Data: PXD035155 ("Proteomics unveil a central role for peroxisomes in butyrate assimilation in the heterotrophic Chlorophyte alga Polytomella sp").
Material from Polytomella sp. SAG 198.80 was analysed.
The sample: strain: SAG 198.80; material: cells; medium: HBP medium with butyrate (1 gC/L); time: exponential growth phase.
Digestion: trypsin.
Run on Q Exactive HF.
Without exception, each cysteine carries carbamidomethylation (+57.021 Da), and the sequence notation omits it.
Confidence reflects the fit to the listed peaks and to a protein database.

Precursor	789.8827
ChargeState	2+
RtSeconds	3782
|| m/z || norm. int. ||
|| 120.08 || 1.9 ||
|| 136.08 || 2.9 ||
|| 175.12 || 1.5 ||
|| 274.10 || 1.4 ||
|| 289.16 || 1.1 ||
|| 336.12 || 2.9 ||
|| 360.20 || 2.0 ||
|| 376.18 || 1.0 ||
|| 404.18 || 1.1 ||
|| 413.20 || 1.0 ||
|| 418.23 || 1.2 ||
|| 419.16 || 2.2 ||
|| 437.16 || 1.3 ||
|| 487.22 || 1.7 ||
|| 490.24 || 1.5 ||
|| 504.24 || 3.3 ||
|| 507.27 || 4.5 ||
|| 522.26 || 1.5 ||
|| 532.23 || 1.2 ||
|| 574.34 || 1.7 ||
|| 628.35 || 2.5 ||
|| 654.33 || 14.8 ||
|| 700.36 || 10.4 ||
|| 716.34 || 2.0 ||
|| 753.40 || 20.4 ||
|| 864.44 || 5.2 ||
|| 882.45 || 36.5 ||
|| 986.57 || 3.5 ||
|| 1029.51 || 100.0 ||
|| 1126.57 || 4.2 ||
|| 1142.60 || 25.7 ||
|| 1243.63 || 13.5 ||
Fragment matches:
  175.12 y_1
  289.16 y_3
  360.20 y_4
  507.27 y_5
  654.33 y_6
  753.40 y_7
  882.45 y_8
  1029.51 y_9
  1142.60 y_10
  336.12 b_3
  437.16 b_4
  490.24 y_5-NH3
  864.44 y_8-H2O
  419.16 b_4-H2O
  532.23 b_5-H2O
  274.10 int(GDT)
  376.18 int(FEV)
  120.08 Imm-F
  136.08 Imm-Y
Candidate sequences:
1) YGDTLFEVFFAGGR 0.99
Calculated mass: 1577.7514 Da | Precursor mass error: -0.4 ppm | Explained intensity: 83% | Cleavages seen: 10 of 13